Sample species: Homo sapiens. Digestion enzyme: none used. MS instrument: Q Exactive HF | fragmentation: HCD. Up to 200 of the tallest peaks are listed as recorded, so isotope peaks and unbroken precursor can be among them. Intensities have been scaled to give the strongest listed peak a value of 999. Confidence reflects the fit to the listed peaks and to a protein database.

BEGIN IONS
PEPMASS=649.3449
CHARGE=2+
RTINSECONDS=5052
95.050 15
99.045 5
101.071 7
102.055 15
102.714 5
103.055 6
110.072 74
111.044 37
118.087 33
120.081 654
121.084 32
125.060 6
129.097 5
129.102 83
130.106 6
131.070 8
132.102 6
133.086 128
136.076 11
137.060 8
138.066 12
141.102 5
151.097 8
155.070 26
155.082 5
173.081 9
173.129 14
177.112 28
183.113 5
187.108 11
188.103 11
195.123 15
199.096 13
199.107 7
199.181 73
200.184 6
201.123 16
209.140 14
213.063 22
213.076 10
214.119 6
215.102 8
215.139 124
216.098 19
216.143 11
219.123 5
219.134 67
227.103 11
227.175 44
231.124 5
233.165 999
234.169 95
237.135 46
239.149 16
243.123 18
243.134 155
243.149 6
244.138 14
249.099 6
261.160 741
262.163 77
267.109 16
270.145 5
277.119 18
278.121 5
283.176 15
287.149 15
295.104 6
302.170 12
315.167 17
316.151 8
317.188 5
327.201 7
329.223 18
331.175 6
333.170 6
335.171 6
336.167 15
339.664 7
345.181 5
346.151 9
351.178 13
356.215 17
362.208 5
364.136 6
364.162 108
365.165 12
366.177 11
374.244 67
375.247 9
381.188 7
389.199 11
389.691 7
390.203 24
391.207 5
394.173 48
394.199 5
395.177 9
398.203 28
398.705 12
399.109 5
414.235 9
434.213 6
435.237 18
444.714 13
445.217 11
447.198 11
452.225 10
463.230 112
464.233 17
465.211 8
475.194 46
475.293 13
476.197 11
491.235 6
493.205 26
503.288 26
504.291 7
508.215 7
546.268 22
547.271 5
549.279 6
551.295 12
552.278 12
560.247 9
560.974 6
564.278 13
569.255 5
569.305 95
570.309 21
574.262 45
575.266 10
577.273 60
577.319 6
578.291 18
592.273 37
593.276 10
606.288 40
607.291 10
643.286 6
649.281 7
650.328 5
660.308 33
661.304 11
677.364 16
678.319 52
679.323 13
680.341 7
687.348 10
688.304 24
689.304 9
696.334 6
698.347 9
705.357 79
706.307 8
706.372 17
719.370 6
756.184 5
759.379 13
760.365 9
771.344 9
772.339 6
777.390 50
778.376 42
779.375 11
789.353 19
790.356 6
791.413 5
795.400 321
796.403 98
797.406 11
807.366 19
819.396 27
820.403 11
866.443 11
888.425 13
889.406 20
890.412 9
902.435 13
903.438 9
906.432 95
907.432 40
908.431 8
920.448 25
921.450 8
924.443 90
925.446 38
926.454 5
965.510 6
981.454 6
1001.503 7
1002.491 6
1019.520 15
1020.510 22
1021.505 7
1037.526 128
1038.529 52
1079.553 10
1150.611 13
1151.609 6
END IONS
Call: FLIEPEHVNTV
How sure: 99%
Mods: none
Theoretical neutral mass: 1296.6714 Da
Cleavages seen: 10 of 10
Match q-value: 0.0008
From protein: Deubiquitinating protein VCPIP1 (VCPIP1, Q96JH7)
Precursor neutral mass: 1296.675 Da
Order not shown by the fragments: none
Ions assigned:
102.06 E immonium
110.07 H immonium
118.09 y1
120.08 F immonium
121.08 F immonium+i
188.10 internal NT-CO
199.11 internal EP-CO
199.18 internal LI-CO
200.18 internal LI-CO+i
201.12 y2-H2O
209.14 internal HV-CO
214.12 internal VN
215.14 internal IE-CO
216.10 internal NT
216.14 internal IE-CO+i
219.13 y2
227.10 internal EP
227.18 internal LI
233.17 a2
234.17 a2+i
237.14 internal HV
243.13 internal IE
243.15 b2-H2O
244.14 internal IE+i
249.10 internal EH-H2O
261.16 b2
262.16 b2+i
267.11 internal EH
315.17 y3-H2O
316.15 y3-NH3
346.15 internal PEH-H2O
351.18 internal HVN
356.22 internal LIE
364.16 internal PEH
365.17 internal PEH+i
366.18 internal EHV
374.24 b3
375.25 b3+i
389.20 y7-H2O²⁺
389.69 y7-NH3²⁺
398.20 y7²⁺
398.71 y7²⁺+i
414.24 y4-H2O
452.23 internal HVNT
463.23 internal PEHV
464.23 internal PEHV+i
475.29 a4
493.21 internal EPEH
503.29 b4
504.29 b4+i
551.30 y5-H2O
552.28 y5-NH3
569.31 y5
570.31 y5+i
577.27 internal PEHVN
678.32 internal PEHVNT
679.32 internal PEHVNT+i
680.34 y6-H2O
698.35 y6
777.39 y7-H2O
778.38 y7-NH3
779.38 y7-NH3+i
795.40 y7
796.40 y7+i
797.41 y7+2i
866.44 b7
906.43 y8-H2O
907.43 y8-H2O+i
908.43 y8-H2O+2i
924.44 y8
925.45 y8+i
926.45 y8+2i
965.51 b8
1019.52 y9-H2O
1020.51 y9-NH3
1021.51 y9-NH3+i
1037.53 y9
1038.53 y9+i
1079.55 b9
1150.61 y10
1151.61 y10+i